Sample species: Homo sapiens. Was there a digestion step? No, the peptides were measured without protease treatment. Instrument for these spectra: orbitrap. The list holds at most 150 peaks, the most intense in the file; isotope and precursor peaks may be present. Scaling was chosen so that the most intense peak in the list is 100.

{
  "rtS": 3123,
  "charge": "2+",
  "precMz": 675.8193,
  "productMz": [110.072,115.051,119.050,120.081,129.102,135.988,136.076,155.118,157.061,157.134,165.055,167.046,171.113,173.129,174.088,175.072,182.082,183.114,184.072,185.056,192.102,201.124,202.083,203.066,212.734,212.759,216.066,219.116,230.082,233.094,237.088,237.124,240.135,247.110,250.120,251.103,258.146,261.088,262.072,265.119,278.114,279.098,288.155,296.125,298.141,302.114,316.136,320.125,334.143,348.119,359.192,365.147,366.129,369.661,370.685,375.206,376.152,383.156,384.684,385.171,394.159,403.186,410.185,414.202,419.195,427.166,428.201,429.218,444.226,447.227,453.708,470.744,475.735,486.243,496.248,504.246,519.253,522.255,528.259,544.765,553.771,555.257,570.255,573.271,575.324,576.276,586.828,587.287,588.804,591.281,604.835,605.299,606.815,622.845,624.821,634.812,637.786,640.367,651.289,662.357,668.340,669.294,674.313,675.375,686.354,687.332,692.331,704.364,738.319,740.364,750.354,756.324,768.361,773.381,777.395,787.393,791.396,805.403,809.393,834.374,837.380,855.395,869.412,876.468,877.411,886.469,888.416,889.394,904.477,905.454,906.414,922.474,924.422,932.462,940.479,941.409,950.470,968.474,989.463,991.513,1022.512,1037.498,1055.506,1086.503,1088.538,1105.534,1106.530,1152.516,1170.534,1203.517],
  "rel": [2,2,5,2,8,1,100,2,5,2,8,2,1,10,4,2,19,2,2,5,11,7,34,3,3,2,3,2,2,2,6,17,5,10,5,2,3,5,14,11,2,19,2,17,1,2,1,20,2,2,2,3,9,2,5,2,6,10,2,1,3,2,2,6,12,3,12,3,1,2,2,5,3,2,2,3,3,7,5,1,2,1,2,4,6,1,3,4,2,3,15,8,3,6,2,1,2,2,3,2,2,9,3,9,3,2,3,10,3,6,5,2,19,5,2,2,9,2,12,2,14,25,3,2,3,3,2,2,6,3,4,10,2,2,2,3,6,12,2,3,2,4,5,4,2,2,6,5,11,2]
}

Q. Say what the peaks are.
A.
136.076 → imm. Y
173.129 → SI-28 internal
174.088 → SN-28 internal
182.082 → y1
183.114 → SI-18 internal
184.072 → SN-18 internal
201.124 → SI internal
202.083 → SN internal
237.124 → a2
240.135 → EK-18 internal
247.110 → b2-18
258.146 → EK internal
265.119 → b2
278.114 → y2-18
279.098 → y2-17
288.155 → SIS internal
296.125 → y2
316.136 → M(ox)VS-18 internal
334.143 → M(ox)VS internal
359.192 → TEK internal
365.147 → y3-18
366.129 → y3-17
375.206 → KM(ox)V internal
376.152 → b3-18
383.156 → y3
384.684 → b6^2+
394.159 → b3
419.195 → b7-18^2+
428.201 → b7^2+
447.227 → M(ox)VSI internal
475.735 → b8-18^2+
496.248 → y4
504.246 → b4-18
519.253 → b9-18^2+
522.255 → b4
528.259 → b9^2+
576.276 → b10-18^2+
651.289 → b5-18
669.294 → b5
704.364 → b6-64
740.364 → a6
750.354 → b6-18
768.361 → b6
791.396 → b7-64
837.380 → b7-18
855.395 → b7
904.477 → b8-64
940.479 → a8
950.470 → b8-18
968.474 → b8
991.513 → b9-64
1022.512 → y9-64
1037.498 → b9-18
1055.506 → b9
1086.503 → y9
1152.516 → b10-17
1170.534 → y10-17

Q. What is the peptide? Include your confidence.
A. YTEKM(ox)VSISNY (high)

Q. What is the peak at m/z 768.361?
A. You are looking at b6 at m/z 768.361, which corresponds to the first 6 residues (YTEKMV), charge 1+.

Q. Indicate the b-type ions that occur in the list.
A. b2, b3, b4, b5, b6, b7, b8 and b9.

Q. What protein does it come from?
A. Ribosomal RNA small subunit methyltransferase NEP1 (EMG1, Q92979), residues 212 to 222.

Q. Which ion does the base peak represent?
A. For m/z 136.076, the assignment is imm. Y: the immonium ion of tyrosine.